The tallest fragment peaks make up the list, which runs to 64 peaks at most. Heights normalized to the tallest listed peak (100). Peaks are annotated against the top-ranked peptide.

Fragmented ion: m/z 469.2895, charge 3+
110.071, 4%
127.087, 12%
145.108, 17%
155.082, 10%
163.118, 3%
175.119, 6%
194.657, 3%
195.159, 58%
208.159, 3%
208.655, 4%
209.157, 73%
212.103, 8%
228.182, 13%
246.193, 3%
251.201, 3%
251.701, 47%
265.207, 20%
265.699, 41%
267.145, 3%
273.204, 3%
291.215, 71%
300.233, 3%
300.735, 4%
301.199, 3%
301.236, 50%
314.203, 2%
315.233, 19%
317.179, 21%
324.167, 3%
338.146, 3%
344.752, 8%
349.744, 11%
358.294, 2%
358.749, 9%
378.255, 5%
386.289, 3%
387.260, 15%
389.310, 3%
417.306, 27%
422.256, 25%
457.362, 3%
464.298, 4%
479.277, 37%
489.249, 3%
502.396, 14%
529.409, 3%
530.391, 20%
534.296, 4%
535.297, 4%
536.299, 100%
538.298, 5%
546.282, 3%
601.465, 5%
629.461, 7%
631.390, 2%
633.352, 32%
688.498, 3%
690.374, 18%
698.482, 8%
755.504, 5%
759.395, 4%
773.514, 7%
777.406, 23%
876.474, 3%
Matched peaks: y1 +K[iTRAQ4plex] (291.215); y2 +M (422.256); y3 +G (479.277); y4 +G (536.299); y5 +P (633.352); y5^2+ (317.179); y6 +G (690.374); y7 +S (777.406); y8 +V (876.474); b1 +[iTRAQ4plex]-K[iTRAQ4plex] (417.306); b1^2+ (209.157); b2 +I (530.391); b2^2+ (265.699); b3 +V (629.461); b3^2+ (315.233); b4^2+ +S (358.749); b5 +G (773.514); b5^2+ (387.260); b7^2+ +PG (464.298); y1-18 (273.204); y7-18 (759.395); b4-18 (698.482); b4-18^2+ (349.744); b5-18 (755.504); b5-18^2+ (378.255); a1 (389.310); a2 (502.396); a3 (601.465); int GP-28 (127.087); int GP (155.082); int GPG (212.103); intact tag (145.108)
Putative IDs:
#1 [iTRAQ4plex]-K[iTRAQ4plex]IVSGPGGMK[iTRAQ4plex] (confidence 99%)
Chemical formula: C54[13C]9H112N15[15N]3O15S
Monoisotopic mass: 1404.8488 Da
Precursor error: -1.5 ppm
Matched intensity: 70%
Backbone bonds with an ion: 9 of 9
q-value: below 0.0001
Protein: Lysozyme-like protein 6 (Lyzl6, Q9DA11)
Residues: 115-124
Protein's organism: Mus musculus

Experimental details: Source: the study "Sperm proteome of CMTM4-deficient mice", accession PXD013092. Organism of origin: Mus musculus. Recorded for this sample: material: sperm; itraq mix: Cmtm4 knockout and wild type. The digest was prepared with trypsin. Instrument: Q Exactive.